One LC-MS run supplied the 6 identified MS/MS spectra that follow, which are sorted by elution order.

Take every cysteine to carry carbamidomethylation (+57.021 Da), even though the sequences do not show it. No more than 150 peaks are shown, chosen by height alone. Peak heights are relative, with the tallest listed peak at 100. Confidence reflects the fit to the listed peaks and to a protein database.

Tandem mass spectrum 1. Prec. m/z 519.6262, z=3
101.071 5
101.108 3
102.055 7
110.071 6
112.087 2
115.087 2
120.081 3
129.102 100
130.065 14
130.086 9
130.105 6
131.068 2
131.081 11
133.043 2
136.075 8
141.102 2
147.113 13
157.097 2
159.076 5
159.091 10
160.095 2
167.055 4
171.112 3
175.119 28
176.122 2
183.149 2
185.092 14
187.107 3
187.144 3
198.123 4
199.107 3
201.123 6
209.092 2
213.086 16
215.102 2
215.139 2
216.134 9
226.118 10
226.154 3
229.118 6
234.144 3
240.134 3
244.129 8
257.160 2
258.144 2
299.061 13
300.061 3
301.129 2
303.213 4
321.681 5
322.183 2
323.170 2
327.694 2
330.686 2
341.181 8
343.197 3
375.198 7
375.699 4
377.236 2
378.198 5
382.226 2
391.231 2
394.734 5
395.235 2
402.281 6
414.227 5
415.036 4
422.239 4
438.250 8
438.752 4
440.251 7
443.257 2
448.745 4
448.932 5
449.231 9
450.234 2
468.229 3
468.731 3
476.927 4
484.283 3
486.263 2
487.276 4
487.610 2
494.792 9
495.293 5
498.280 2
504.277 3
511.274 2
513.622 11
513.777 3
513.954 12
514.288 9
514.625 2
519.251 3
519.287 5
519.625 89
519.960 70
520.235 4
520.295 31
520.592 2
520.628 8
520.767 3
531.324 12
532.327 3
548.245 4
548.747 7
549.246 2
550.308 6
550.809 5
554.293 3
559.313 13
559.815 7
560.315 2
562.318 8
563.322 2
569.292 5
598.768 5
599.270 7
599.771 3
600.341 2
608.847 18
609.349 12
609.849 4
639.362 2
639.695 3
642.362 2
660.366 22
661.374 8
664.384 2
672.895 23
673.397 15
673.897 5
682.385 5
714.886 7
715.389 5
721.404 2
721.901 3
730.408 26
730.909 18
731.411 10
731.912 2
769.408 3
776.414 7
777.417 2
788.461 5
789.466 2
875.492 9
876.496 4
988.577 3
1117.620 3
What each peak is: 175.119 y(1)+ | 303.213 y(2)+ | 402.281 y(3)+ | 531.324 y(4)+ | 660.366 y(5)+ | 330.686 y(5)++ | 788.461 y(6)+ | 394.734 y(6)++ | 875.492 y(7)+ | 438.250 y(7)++ | 988.577 y(8)+ | 494.792 y(8)++ | 1117.620 y(9)+ | 559.313 y(9)++ | 608.847 y(10)++ | 672.895 y(11)++ | 448.932 y(11)+++ | 730.408 y(12)++ | 487.276 y(12)+++ | 213.086 b(2)+ | 341.181 b(3)+ | 440.251 b(4)+ | 569.292 b(5)+ | 769.408 b(7)+ | 513.777 b(9)++ | 257.160 y(4)-H2O++ | 642.362 y(5)-H2O+ | 321.681 y(5)-H2O++ | 550.308 y(9)-H2O++ | 664.384 y(11)-NH3++ | 721.404 y(12)-H2O++ | 721.901 y(12)-NH3++ | 323.170 b(3)-H2O+ | 422.239 b(4)-H2O+ | 185.092 a(2)+ | 513.622 precursor-H2O+++ | 513.954 precursor-NH3+++ | 519.625 precursor+++ | 198.123 int SK-H2O | 201.123 int LS | 216.134 int SK | 229.118 int VE | 240.134 int KE-H2O | 244.129 int DK | 258.144 int KE | 343.197 int DKV | 101.108 imm. K | 102.055 imm. E | 112.087 imm. R-NH3 | 176.122 y(1)+ M+1 | 322.183 y(5)-H2O++ M+1 | 395.235 y(6)++ M+1 | 438.752 y(7)++ M+1 | 487.610 y(12)+++ M+1 | 495.293 y(8)++ M+1 | 514.288 precursor-NH3+++ M+1 | 514.625 precursor-NH3+++ M+2 | 519.960 precursor+++ M+1 | 520.295 precursor+++ M+2 | 520.628 precursor+++ M+3 | 532.327 y(4)+ M+1 | 550.809 y(9)-H2O++ M+1 | 559.815 y(9)++ M+1 | 560.315 y(9)++ M+2 | 609.349 y(10)++ M+1 | 609.849 y(10)++ M+2 | 661.374 y(5)+ M+1 | 673.397 y(11)++ M+1 | 673.897 y(11)++ M+2 | 730.909 y(12)++ M+1 | 731.411 y(12)++ M+2 | 731.912 y(12)++ M+3 | 789.466 y(6)+ M+1 | 876.496 y(7)+ M+1
Putative IDs:
1. PDKVELSKEEVKR - 99%
Mods: none | Monoisotopic mass: 1555.8570 Da | Explained intensity: 62% | Bond coverage: 12 of 12 | Protein's organism: Homo sapiens

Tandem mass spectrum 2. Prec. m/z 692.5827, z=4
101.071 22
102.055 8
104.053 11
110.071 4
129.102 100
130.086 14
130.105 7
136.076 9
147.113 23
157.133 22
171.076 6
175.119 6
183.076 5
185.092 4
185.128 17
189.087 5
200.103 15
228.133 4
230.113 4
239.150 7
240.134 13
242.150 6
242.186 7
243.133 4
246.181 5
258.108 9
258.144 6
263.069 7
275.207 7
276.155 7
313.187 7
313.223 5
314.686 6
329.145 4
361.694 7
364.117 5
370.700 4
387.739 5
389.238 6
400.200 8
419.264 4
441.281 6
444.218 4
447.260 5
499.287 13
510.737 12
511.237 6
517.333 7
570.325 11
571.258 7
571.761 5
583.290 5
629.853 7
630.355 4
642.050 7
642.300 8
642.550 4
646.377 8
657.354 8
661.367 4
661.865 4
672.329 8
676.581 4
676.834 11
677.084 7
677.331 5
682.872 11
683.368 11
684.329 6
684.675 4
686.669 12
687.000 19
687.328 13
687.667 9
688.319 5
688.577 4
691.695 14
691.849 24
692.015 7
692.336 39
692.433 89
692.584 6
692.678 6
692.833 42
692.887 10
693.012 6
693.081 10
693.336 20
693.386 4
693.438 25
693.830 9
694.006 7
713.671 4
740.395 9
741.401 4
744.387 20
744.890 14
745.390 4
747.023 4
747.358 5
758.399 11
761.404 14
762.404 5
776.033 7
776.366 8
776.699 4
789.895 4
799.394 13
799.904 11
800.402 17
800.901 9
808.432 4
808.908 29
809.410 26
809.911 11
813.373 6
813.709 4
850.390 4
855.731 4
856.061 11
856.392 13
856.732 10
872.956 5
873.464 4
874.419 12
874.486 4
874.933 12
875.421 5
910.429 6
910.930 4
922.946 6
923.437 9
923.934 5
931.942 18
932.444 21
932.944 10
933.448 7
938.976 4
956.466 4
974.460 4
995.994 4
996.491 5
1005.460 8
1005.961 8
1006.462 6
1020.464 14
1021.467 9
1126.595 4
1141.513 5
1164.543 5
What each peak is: 147.113 y(1)+ | 276.155 y(2)+ | 389.238 y(3)+ | 517.333 y(4)+ | 646.377 y(5)+ | 761.404 y(6)+ | 874.486 y(7)+ | 629.853 y(10)++ | 744.387 y(12)++ | 808.908 y(13)++ | 583.290 y(14)+++ | 931.942 y(15)++ | 1005.460 y(16)++ | 242.186 b(2)+ | 313.223 b(3)+ | 441.281 b(4)+ | 570.325 b(5)+ | 657.354 b(6)+ | 758.399 b(7)+ | 1020.464 b(9)+ | 510.737 b(9)++ | 129.102 y(1)-H2O+ | 130.086 y(1)-NH3+ | 258.144 y(2)-H2O+ | 314.686 y(5)-H2O++ | 800.402 y(13)-NH3++ | 923.437 y(15)-NH3++ | 740.395 b(7)-H2O+ | 370.700 b(7)-H2O++ | 444.218 b(8)-H2O++ | 956.466 b(9)-CH4SO+ | 676.581 precursor-CH4SO++++ | 688.319 precursor-NH3++++ | 692.584 precursor++++ | 313.187 int LAQ | 329.145 int AQE | 364.117 int TM[Oxidation]D | 101.071 imm. Q | 102.055 imm. E | 104.053 imm. M | 130.105 y(1)-H2O+ M+1 | 511.237 b(9)++ M+1 | 630.355 y(10)++ M+1 | 676.834 precursor-CH4SO++++ M+1 | 677.084 precursor-CH4SO++++ M+2 | 677.331 precursor-CH4SO++++ M+3 | 741.401 b(7)-H2O+ M+1 | 744.890 y(12)++ M+1 | 745.390 y(12)++ M+2 | 762.404 y(6)+ M+1 | 800.901 y(13)-NH3++ M+1 | 809.410 y(13)++ M+1 | 809.911 y(13)++ M+2 | 923.934 y(15)-NH3++ M+1 | 932.444 y(15)++ M+1 | 932.944 y(15)++ M+2 | 933.448 y(15)++ M+3 | 1005.961 y(16)++ M+1 | 1006.462 y(16)++ M+2 | 1021.467 b(9)+ M+1
Putative IDs:
1. KLAQESTM[Oxidation]DMENDKQQLDEKLEK - 99%
Mods: oxidation on M8 | Monoisotopic mass: 2766.3052 Da | Explained intensity: 43% | Bond coverage: 18 of 22 | Protein's organism: Homo sapiens

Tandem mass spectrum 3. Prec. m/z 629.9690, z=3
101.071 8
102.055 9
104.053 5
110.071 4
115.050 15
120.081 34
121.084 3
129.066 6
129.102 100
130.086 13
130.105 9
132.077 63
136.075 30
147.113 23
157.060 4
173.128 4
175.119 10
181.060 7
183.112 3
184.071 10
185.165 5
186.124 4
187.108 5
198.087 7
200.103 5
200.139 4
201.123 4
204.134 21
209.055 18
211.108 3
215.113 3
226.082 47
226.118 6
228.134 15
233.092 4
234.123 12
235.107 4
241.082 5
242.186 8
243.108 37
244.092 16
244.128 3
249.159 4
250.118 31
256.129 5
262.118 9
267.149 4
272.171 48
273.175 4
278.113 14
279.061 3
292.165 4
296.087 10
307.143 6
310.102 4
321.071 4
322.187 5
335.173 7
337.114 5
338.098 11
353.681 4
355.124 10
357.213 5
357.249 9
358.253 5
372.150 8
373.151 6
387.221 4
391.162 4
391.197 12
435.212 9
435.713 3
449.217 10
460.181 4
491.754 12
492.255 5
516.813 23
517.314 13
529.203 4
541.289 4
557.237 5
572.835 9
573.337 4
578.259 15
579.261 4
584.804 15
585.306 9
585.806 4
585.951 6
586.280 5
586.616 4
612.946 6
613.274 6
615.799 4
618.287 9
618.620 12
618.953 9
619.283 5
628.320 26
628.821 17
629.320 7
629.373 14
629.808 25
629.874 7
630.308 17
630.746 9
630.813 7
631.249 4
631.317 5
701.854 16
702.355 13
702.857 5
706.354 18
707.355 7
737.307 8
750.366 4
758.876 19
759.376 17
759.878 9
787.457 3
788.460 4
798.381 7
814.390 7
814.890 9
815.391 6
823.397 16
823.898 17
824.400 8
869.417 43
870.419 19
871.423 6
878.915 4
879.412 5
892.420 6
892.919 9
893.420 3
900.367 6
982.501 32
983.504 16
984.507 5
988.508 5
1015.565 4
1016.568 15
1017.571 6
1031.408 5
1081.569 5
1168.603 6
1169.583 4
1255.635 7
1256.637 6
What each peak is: 147.113 y(1)+ | 204.134 y(2)+ | 335.173 y(3)+ | 449.217 y(4)+ | 578.259 y(5)+ | 706.354 y(6)+ | 353.681 y(6)++ | 869.417 y(7)+ | 435.212 y(7)++ | 982.501 y(8)+ | 491.754 y(8)++ | 1081.569 y(9)+ | 541.289 y(9)++ | 1168.603 y(10)+ | 584.804 y(10)++ | 1255.635 y(11)+ | 628.320 y(11)++ | 701.854 y(12)++ | 758.876 y(13)++ | 823.397 y(14)++ | 243.108 b(2)+ | 372.150 b(3)+ | 129.102 y(1)-H2O+ | 130.086 y(1)-NH3+ | 186.124 y(2)-H2O+ | 187.108 y(2)-NH3+ | 750.366 y(13)-NH3++ | 814.390 y(14)-H2O++ | 814.890 y(14)-NH3++ | 878.915 y(15)-NH3++ | 226.082 b(2)-NH3+ | 355.124 b(3)-NH3+ | 215.113 a(2)+ | 234.123 int NF-CO | 235.107 int FS | 244.092 int EN | 262.118 int NF | 292.165 int YK | 373.151 int ENF-H2O | 387.221 int SSVL | 391.162 int ENF | 101.071 imm. Q | 102.055 imm. E | 104.053 imm. M | 120.081 imm. F | 136.075 imm. Y | 121.084 imm. F M+1 | 130.105 y(1)-H2O+ M+1 | 435.713 y(7)++ M+1 | 492.255 y(8)++ M+1 | 579.261 y(5)+ M+1 | 585.306 y(10)++ M+1 | 585.806 y(10)++ M+2 | 628.821 y(11)++ M+1 | 629.320 y(11)++ M+2 | 702.355 y(12)++ M+1 | 702.857 y(12)++ M+2 | 707.355 y(6)+ M+1 | 759.376 y(13)++ M+1 | 759.878 y(13)++ M+2 | 815.391 y(14)-NH3++ M+1 | 823.898 y(14)++ M+1 | 824.400 y(14)++ M+2 | 870.419 y(7)+ M+1 | 871.423 y(7)+ M+2 | 879.412 y(15)-NH3++ M+1 | 983.504 y(8)+ M+1 | 984.507 y(8)+ M+2 | 1256.637 y(11)+ M+1
Putative IDs:
1. NQENFSSVLYKENMGK - 99%
Mods: none | Monoisotopic mass: 1886.8833 Da | Explained intensity: 56% | Bond coverage: 14 of 15
Another precursor seems to contribute: LKDISTLEPLK (2+), giving 242.186 b(2)+ | 357.213 b(3)+ | 357.249 y(3)+ | 787.457 y(7)+ | 1015.565 y(9)+

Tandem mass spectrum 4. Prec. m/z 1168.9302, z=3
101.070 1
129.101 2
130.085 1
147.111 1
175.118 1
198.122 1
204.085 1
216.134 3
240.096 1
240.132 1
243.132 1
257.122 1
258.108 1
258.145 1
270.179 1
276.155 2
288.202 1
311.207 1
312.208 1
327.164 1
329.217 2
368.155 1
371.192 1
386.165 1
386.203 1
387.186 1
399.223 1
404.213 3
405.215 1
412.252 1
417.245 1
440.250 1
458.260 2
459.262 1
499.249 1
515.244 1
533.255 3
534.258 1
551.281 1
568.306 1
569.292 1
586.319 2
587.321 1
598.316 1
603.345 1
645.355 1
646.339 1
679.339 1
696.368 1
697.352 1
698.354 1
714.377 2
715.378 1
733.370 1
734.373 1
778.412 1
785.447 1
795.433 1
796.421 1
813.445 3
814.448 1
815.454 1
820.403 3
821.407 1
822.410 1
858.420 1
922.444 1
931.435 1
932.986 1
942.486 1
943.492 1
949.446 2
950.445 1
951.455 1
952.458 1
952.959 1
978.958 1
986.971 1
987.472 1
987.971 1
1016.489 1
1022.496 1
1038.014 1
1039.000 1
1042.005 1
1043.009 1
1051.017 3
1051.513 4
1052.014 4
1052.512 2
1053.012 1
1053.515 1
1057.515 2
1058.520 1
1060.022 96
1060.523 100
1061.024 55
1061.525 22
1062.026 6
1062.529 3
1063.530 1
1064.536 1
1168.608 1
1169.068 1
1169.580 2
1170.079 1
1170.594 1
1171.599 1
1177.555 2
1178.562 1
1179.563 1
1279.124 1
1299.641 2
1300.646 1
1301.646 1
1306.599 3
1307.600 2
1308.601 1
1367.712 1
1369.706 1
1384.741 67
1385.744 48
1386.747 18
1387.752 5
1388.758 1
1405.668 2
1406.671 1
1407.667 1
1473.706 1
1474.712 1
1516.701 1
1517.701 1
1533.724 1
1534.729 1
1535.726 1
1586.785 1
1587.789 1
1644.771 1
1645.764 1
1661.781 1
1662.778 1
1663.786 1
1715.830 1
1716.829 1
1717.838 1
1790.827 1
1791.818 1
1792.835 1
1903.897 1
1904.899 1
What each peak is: 147.111 y(1)+ | 276.155 y(2)+ | 404.213 y(3)+ | 533.255 y(4)+ | 646.339 y(5)+ | 733.370 y(6)+ | 820.403 y(7)+ | 949.446 y(8)+ | 1177.555 y(10)+ | 1306.599 y(11)+ | 1405.668 y(12)+ | 1533.724 y(13)+ | 1661.781 y(14)+ | 1790.827 y(15)+ | 1903.897 y(16)+ | 952.458 y(16)++ | 1060.022 y(18)++ | 515.244 b(9)++ | 129.101 y(1)-H2O+ | 130.085 y(1)-NH3+ | 258.145 y(2)-H2O+ | 386.203 y(3)-H2O+ | 387.186 y(3)-NH3+ | 931.435 y(8)-H2O+ | 1516.701 y(13)-NH3+ | 1644.771 y(14)-NH3+ | 1051.017 y(18)-H2O++ | 1051.513 y(18)-NH3++ | 198.122 int KS-H2O | 216.134 int KS | 240.096 int EQ-H2O | 243.132 int LE | 257.122 int QQ | 258.108 int EQ | 311.207 int SKL-H2O | 329.217 int SKL | 368.155 int EQQ-H2O | 371.192 int LEQ | 386.165 int EQQ | 458.260 int SKLE | 499.249 int LEQQ | 101.070 imm. Q | 312.208 int SKL-H2O M+1 | 405.215 y(3)+ M+1 | 459.262 int SKLE M+1 | 534.258 y(4)+ M+1 | 734.373 y(6)+ M+1 | 821.407 y(7)+ M+1 | 822.410 y(7)+ M+2 | 950.445 y(8)+ M+1 | 951.455 y(8)+ M+2 | 952.959 y(16)++ M+1 | 1052.014 y(18)-NH3++ M+1 | 1052.512 y(18)-NH3++ M+2 | 1053.012 y(18)-NH3++ M+3 | 1060.523 y(18)++ M+1 | 1061.024 y(18)++ M+2 | 1061.525 y(18)++ M+3 | 1178.562 y(10)+ M+1 | 1179.563 y(10)+ M+2 | 1307.600 y(11)+ M+1 | 1308.601 y(11)+ M+2 | 1406.671 y(12)+ M+1 | 1407.667 y(12)+ M+2 | 1517.701 y(13)-NH3+ M+1 | 1534.729 y(13)+ M+1 | 1535.726 y(13)+ M+2 | 1645.764 y(14)-NH3+ M+1 | 1662.778 y(14)+ M+1 | 1663.786 y(14)+ M+2 | 1791.818 y(15)+ M+1 | 1792.835 y(15)+ M+2 | 1904.899 y(16)+ M+1
Putative IDs:
1. EEDKVNSLNKTKSKLEQQVEDLESSLEQEK - 90%
Mods: none | Monoisotopic mass: 3503.7479 Da | Explained intensity: 65% | Bond coverage: 17 of 29 | Protein's organism: Homo sapiens

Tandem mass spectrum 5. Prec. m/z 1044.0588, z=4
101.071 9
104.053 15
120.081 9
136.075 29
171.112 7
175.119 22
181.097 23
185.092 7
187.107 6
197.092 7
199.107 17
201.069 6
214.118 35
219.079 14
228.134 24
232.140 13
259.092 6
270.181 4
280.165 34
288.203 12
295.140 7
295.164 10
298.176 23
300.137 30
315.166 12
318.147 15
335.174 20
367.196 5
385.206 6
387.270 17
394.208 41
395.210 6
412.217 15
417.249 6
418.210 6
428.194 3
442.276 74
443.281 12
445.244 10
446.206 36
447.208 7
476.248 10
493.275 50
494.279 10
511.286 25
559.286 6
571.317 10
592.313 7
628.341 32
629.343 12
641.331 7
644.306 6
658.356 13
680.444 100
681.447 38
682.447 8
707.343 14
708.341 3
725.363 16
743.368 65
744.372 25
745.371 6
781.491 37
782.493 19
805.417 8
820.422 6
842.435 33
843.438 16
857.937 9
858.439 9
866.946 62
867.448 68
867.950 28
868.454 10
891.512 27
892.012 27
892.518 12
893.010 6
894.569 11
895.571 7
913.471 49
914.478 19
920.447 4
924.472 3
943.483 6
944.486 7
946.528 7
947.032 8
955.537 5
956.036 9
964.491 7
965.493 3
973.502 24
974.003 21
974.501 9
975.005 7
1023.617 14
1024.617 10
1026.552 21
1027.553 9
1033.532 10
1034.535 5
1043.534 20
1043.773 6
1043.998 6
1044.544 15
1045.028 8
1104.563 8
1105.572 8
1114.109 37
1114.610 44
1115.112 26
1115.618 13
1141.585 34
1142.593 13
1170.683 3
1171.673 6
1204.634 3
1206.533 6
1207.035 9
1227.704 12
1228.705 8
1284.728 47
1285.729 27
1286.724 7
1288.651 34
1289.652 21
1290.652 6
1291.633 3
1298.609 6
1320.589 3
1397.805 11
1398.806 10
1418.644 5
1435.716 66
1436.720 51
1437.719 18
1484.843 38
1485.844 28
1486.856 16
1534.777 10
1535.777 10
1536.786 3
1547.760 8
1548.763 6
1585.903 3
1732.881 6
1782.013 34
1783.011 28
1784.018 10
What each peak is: 175.119 y(1)+ | 288.203 y(2)+ | 387.270 y(3)+ | 680.444 y(6)+ | 781.491 y(7)+ | 894.569 y(8)+ | 1023.617 y(9)+ | 1170.683 y(10)+ | 1227.704 y(11)+ | 1284.728 y(12)+ | 1397.805 y(13)+ | 1484.843 y(14)+ | 1782.013 y(17)+ | 891.512 y(17)++ | 955.537 y(18)++ | 1114.109 y(21)++ | 946.528 y(18)-H2O++ | 228.134 int LGG | 280.165 int SPI-H2O | 298.176 int SPI | 300.137 int MSV-H2O | 315.166 int SVQ | 318.147 int MSV | 385.206 int PTVS | 412.217 int SVQP | 446.206 int MSVQ | 101.071 imm. Q | 104.053 imm. M | 120.081 imm. F | 136.075 imm. Y | 447.208 int MSVQ M+1 | 681.447 y(6)+ M+1 | 682.447 y(6)+ M+2 | 782.493 y(7)+ M+1 | 892.012 y(17)++ M+1 | 892.518 y(17)++ M+2 | 895.571 y(8)+ M+1 | 947.032 y(18)-H2O++ M+1 | 956.036 y(18)++ M+1 | 1024.617 y(9)+ M+1 | 1114.610 y(21)++ M+1 | 1115.112 y(21)++ M+2 | 1115.618 y(21)++ M+3 | 1228.705 y(11)+ M+1 | 1285.729 y(12)+ M+1 | 1286.724 y(12)+ M+2 | 1398.806 y(13)+ M+1 | 1485.844 y(14)+ M+1 | 1486.856 y(14)+ M+2 | 1783.011 y(17)+ M+1 | 1784.018 y(17)+ M+2
Putative IDs:
1. EAMNYEGSPIKVTLATLKMSVQPTVSLGGFEITPPVVLR - 90%
Mods: none | Monoisotopic mass: 4172.2265 Da | Explained intensity: 41% | Bond coverage: 15 of 38 | Protein's organism: Homo sapiens

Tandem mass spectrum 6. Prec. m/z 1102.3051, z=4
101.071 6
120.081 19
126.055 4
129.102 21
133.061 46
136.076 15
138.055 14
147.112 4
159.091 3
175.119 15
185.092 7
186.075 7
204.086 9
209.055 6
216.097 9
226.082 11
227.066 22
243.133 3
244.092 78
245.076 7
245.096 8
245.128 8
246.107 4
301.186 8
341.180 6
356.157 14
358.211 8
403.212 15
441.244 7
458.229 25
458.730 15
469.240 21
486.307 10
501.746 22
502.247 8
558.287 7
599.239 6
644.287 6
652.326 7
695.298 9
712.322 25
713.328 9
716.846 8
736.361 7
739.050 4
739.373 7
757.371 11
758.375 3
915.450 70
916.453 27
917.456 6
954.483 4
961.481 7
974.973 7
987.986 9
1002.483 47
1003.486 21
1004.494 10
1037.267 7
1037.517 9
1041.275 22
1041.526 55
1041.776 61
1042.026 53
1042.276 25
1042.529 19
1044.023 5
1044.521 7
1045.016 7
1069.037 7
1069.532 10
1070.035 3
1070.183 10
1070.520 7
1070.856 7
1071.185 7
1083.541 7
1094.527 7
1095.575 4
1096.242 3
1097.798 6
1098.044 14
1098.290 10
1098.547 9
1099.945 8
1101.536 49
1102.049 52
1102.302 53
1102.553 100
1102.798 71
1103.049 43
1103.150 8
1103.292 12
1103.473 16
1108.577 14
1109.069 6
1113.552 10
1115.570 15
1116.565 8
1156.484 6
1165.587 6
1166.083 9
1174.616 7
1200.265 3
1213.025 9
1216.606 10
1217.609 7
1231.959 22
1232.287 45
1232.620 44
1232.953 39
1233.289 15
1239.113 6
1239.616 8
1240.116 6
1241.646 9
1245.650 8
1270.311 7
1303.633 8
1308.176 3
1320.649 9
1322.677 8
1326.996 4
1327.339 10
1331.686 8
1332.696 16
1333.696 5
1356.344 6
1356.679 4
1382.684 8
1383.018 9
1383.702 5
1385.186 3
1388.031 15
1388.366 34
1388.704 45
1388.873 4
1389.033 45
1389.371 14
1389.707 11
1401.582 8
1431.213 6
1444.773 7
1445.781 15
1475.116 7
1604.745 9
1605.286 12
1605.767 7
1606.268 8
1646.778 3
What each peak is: 175.119 y(1)+ | 915.450 y(7)+ | 458.229 y(7)++ | 1002.483 y(8)+ | 501.746 y(8)++ | 1115.570 y(9)+ | 558.287 y(9)++ | 1216.606 y(10)+ | 1303.633 y(11)+ | 652.326 y(11)++ | 716.846 y(12)++ | 1646.778 y(14)+ | 1044.023 y(18)++ | 739.050 y(19)+++ | 1165.587 y(20)++ | 1239.113 y(21)++ | 1320.649 y(22)++ | 1070.183 y(27)+++ | 1231.959 y(31)+++ | 1388.031 y(36)+++ | 1041.275 y(36)++++ | 244.092 b(2)+ | 599.239 b(6)+ | 712.322 b(7)+ | 1069.532 b(10)+ | 1322.677 b(23)++ | 226.082 b(2)-H2O+ | 227.066 b(2)-NH3+ | 695.298 b(7)-NH3+ | 216.097 a(2)+ | 1041.526 a(10)+ | 1102.049 precursor++++ | 185.092 int PS | 245.076 int DE | 245.128 int PF | 341.180 int KPD | 356.157 int PSGN | 358.211 int LPF | 469.240 int PSGNL | 486.307 int PFLK | 101.071 imm. Q | 120.081 imm. F | 136.076 imm. Y | 245.096 b(2)+ M+1 | 458.730 y(7)++ M+1 | 502.247 y(8)++ M+1 | 713.328 b(7)+ M+1 | 916.453 y(7)+ M+1 | 917.456 y(7)+ M+2 | 1003.486 y(8)+ M+1 | 1004.494 y(8)+ M+2 | 1044.521 y(18)++ M+1 | 1045.016 y(18)++ M+2 | 1070.520 y(27)+++ M+1 | 1070.856 y(27)+++ M+2 | 1071.185 y(27)+++ M+3 | 1102.302 precursor++++ M+1 | 1102.553 precursor++++ M+2 | 1102.798 precursor++++ M+3 | 1116.565 y(9)+ M+1 | 1166.083 y(20)++ M+1 | 1217.609 y(10)+ M+1 | 1232.287 y(31)+++ M+1 | 1232.620 y(31)+++ M+2 | 1232.953 y(31)+++ M+3 | 1239.616 y(21)++ M+1 | 1240.116 y(21)++ M+2 | 1388.366 y(36)+++ M+1 | 1388.704 y(36)+++ M+2 | 1389.033 y(36)+++ M+3
Putative IDs:
1. DQPSGNLPFLKPDDIQYFDKLLVDVDESTLSPEEQKER picked at isotope +1 - 85%
Mods: none | Monoisotopic mass: 4404.1649 Da | Explained intensity: 61% | Bond coverage: 19 of 37 | Protein's organism: Homo sapiens

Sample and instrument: Organism: Homo sapiens. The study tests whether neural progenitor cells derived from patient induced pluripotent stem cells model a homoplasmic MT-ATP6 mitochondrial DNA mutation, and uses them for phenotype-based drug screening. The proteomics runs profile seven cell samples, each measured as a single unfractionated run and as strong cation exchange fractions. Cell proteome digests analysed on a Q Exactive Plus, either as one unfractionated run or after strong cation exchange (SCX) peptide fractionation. Experimental condition: method: strong cation exchange fractionation; extract: strong cation exchange peptide fraction; fraction: SCX fraction 5. These are HCD spectra.